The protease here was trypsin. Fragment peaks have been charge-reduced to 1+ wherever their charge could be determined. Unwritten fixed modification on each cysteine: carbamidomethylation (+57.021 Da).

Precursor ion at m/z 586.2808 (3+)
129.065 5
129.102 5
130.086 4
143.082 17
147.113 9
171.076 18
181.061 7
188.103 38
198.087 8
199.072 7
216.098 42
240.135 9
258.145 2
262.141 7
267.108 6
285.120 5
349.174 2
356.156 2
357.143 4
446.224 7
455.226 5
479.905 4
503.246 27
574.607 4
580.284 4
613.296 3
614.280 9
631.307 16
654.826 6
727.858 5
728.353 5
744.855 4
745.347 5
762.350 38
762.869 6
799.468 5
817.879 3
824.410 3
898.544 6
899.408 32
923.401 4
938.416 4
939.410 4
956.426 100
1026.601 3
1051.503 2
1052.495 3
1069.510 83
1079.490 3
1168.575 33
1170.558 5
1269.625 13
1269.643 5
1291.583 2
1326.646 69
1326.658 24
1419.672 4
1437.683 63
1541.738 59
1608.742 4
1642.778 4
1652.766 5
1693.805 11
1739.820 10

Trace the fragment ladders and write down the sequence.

The uncharged mass of the precursor at m/z 586.2808 (3+) is 1755.821 Da.

The y ladder begins at 19.018 (water plus a proton) and is read from the C-terminus:
y1 147.113: +128.095 = K
y2 262.141: +115.028 = D
y3 349.174: +87.033 = S
y4 446.224: +97.050 = P
y5 503.246: +57.022 = G
y6 631.307: +128.061 = Q
y7 762.350: +131.043 = M
y8 899.408: +137.058 = H
y9 956.426: +57.018 = G
y10 1069.510: +113.084 = L/I
y11 1168.575: +99.065 = V
y12 1269.625: +101.050 = T
y13 1326.646: +57.021 = G
y15 1541.738: +215.092 = a gap that could be N + T, or Q + S
y16 1642.778: +101.040 = T
From the end of the y ladder to the whole peptide (MH+): 114.05 = N

Combined: NT[gap 215.092]GTVLGHMQGPSDK. These steps give only the mass of each gap. L = Leu or Ile.

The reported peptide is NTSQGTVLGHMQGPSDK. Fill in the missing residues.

- SQ: calculated 215.091, observed 215.092
Its calculated mass is 1755.821 Da, and the precursor gives 1755.821.

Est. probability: 99%
Peak annotations:
mz,ion
129.102,y(1)-H2O+
130.086,y(1)-NH3+
147.113,y(1)+
188.103,a(2)+
198.087,b(2)-H2O+
199.072,b(2)-NH3+
216.098,b(2)+
240.135,internal-GTV-H2O
258.145,internal-GTV
262.141,y(2)+
285.120,b(3)-H2O+
349.174,y(3)+
357.143,internal-GPSD
446.224,y(4)+
503.246,y(5)+
613.296,y(6)-H2O+
614.280,y(6)-NH3+
631.307,y(6)+
654.826,y(13)-H2O++
727.858,y(14)++
728.353,y(14)++ isotope
762.350,y(7)+
899.408,y(8)+
938.416,y(9)-H2O+
956.426,y(9)+
1051.503,y(10)-H2O+
1069.510,y(10)+
1168.575,y(11)+
1269.625,y(12)+
1326.646,y(13)+
1437.683,y(14)-NH3+
1541.738,y(15)+
1642.778,y(16)+